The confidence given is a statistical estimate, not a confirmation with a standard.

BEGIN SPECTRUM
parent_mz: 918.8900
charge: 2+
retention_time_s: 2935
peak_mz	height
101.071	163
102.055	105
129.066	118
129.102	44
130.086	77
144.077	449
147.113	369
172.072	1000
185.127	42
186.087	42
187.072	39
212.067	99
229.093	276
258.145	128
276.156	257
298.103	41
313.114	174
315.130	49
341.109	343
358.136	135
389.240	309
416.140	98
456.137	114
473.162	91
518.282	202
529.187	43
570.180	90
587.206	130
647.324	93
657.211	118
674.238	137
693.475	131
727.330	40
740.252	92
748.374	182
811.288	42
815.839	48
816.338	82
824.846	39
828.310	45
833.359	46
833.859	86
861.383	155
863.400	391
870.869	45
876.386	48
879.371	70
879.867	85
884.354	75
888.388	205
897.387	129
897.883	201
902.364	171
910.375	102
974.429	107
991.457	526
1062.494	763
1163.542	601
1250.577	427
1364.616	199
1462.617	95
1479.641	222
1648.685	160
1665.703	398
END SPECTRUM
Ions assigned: b1 at 172.072, y9 at 1062.494, y10 at 1163.542, y8 at 991.457, a1 at 144.077, y11 at 1250.577, y15 at 1665.703, y7 at 863.400, y1 at 147.113, b3-NH3 at 341.109, y3 at 389.240, b2 at 229.093, y2 at 276.156, y13 at 1479.641, y4 at 518.282, y12 at 1364.616, y6 at 748.374, imm Q at 101.071, y15-NH3 at 1648.685, b6 at 674.238, b3 at 358.136, b5 at 587.206, y2-H2O at 258.145, b6-NH3 at 657.211, b4-NH3 at 456.137, y8-NH3 at 974.429, imm E at 102.055, precursor-NH3++ at 910.375, b2-NH3 at 212.067, int. GEDN at 416.140, y13-NH3 at 1462.617, y5 at 647.324, b4 at 473.162, b5-NH3 at 570.180, y15++ isotope at 833.859, y1-NH3 at 130.086, int. AQD at 315.130, y15++ at 833.359, b8-H2O at 828.310, y1-H2O at 129.102, y15-NH3++ at 824.846, int. GE at 187.072
Best match: [Carbamyl]-QGEDNSTAQDTEELEK (confidence 99%)
Modifications: carbamylation on the N-terminus | Molecular formula: C71H113N21O36 | Calculated monoisotopic mass: 1835.7657 Da | Intensity explained: 82% | Protein's organism: Homo sapiens | Order taken from the database: none

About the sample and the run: Sampled organism(s): Homo sapiens. Sample details: material: cells; strain: 143B.TK- and its rho0 derivative (mixed); method: SILAC labelling, Q Exactive; silac mix: rho0 cells versus parental 143B.TK- cells. Proteolysis was carried out with trypsin. Fragmentation technique: HCD.